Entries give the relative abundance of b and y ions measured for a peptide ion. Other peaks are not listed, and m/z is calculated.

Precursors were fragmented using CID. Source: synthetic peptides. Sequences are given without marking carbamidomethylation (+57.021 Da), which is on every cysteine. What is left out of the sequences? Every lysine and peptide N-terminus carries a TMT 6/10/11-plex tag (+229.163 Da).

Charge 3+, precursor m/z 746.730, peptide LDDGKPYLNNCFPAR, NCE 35
833.440 100 <y12++>
573.308 84 <b3>
890.954 41 <y13++>
948.467 35 <y14++>
494.297 34 <b5++>
1032.535 29 <b14++>
1251.594 26 <y10>
458.281 22 <b2>
874.956 19 <b11++>
680.897 17 <b8++>
737.919 12 <b9++>
878.394 11 <y7>
343.209 9 <y3>
624.355 8 <b7++>
764.351 5 <y6>
794.940 5 <b10++>
987.588 5 <b5>
991.478 5 <y8>
490.277 4 <y4>
650.308 4 <y5>
804.930 4 <y11++>
997.016 4 <b13++>
542.824 3 <b6++>
626.301 3 <y10++>
630.330 3 <b4>
1154.541 2 <y9>
577.774 1 <y9++>

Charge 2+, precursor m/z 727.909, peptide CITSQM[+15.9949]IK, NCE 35
376.276 100 <y1>
390.201 79 <b1>
691.365 79 <b4>
503.285 71 <b2>
952.534 64 <y6>
489.360 43 <y2>
604.333 43 <b3>
819.423 43 <b5>
1079.543 43 <b7>
966.459 36 <b6>
1065.618 36 <y7>
636.395 29 <y3>
851.486 29 <y5>
764.454 21 <y4>

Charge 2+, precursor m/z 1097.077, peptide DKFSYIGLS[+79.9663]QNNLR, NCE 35
924.982 100 <y13++>
1212.703 77 <b6>
644.347 56 <y5>
1382.808 42 <b8>
981.451 36 <y8>
849.523 32 <b3>
702.455 20 <b2>
1010.021 19 <b13++>
1848.957 19 <y13>
936.555 18 <b4>
345.197 17 <b1>
1099.619 15 <b5>
811.346 14 <y6>
1269.724 13 <b7>
1344.631 13 <y11>
516.289 11 <y4>
1257.599 9 <y10>
1491.699 9 <y12>
402.246 5 <y3>
896.458 5 <b11++>
1791.908 4 <b11>
953.479 3 <b12++>
1905.951 3 <b12>
635.366 2 <b7++>
1677.865 2 <b10>
839.436 1 <b10++>

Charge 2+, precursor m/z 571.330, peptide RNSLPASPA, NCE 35
526.806 100 <b8++>
478.280 61 <b7++>
955.552 35 <b7>
555.314 32 <y6>
700.430 29 <b4>
434.764 23 <b6++>
187.108 20 <y2>
442.230 18 <y5>
500.314 14 <b2>
868.520 13 <b6>
274.140 10 <y3>
399.245 8 <b5++>
350.719 5 <b4++>
386.271 5 <b1>
587.346 5 <b3>
345.177 3 <y4>
642.346 1 <y7>
797.483 1 <b5>

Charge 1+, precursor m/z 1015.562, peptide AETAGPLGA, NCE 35
869.493 100 <b7>
926.514 100 <b8>
659.356 91 <b5>
602.335 80 <b4>
531.298 48 <b3>
430.250 36 <b2>
756.409 14 <b6>
301.207 5 <b1>
586.320 4 <y7>
715.362 4 <y8>
357.213 2 <y4>
414.235 2 <y5>
485.272 2 <y6>